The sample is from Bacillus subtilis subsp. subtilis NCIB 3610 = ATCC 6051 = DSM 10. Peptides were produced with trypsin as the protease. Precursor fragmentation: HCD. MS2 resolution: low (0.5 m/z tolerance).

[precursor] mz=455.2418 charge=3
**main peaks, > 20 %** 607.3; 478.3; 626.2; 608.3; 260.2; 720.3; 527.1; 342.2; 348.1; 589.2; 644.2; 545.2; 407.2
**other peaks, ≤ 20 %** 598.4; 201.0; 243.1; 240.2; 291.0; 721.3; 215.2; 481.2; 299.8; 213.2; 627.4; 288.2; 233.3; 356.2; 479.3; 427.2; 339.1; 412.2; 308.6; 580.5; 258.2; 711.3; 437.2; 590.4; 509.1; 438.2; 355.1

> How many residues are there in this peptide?
It has 12 residues.

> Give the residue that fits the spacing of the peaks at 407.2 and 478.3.
The spacing comes out at 71.1. That corresponds to alanine (A), residue mass 71.0.

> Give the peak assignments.
260.2 → y2
407.2 → y3
478.3 → y4
607.3 → y5
545.2 → b5
644.2 → b6
243.1 → y2-NH3
355.1 → b3-H2O
527.1 → b5-H2O
626.2 → b6-H2O
608.3 → y5 isotope
627.4 → b6-H2O isotope

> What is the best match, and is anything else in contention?
EKDGDVLEAFLK
ID confidence: 0.99
Not ruled out: n/a

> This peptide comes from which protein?
Uncharacterized protein YwlB (ywlB, P39152), residues 10 to 21.

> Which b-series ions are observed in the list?
b5 and b6.

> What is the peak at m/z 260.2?
m/z 260.2, ion y2, the last 2 residues (LK), charge 1+.